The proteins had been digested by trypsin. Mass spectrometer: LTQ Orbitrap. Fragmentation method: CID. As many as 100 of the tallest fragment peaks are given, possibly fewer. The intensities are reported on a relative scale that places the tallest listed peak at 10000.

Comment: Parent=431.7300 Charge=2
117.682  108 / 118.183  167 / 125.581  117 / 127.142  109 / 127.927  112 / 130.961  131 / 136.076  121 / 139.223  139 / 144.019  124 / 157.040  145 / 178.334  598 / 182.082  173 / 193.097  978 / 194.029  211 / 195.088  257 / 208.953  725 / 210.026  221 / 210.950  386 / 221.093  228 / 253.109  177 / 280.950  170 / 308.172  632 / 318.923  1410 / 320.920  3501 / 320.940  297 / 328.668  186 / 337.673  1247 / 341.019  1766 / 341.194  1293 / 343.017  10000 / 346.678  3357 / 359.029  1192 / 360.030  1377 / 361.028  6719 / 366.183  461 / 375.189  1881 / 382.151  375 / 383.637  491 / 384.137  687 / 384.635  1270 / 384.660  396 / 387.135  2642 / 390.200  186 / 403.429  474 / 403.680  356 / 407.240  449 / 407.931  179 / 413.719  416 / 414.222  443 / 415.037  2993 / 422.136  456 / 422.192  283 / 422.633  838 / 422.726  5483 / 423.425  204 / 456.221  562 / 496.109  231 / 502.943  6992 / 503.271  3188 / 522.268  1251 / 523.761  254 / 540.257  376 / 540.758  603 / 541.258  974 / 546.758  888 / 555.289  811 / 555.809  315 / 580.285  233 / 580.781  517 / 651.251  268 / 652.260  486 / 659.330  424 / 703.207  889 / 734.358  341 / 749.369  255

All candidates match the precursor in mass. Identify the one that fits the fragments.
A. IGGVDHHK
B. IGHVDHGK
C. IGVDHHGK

Selected: B, IGHVDHGK. How many b and y ions does each candidate match? 3 for A, 10 for B and 6 for C.

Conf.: very strong, 99%
Ions assigned: 341.194 is y3 | 456.221 is y4 | 555.289 is y5 | 346.678 is y6++ | 749.369 is y7 | 375.189 is y7++ | 308.172 is b3 | 407.240 is b4 | 522.268 is b5 | 659.330 is b6 | 337.673 is y6-H2O++ | 366.183 is y7-H2O++ | 422.726 is parent-H2O++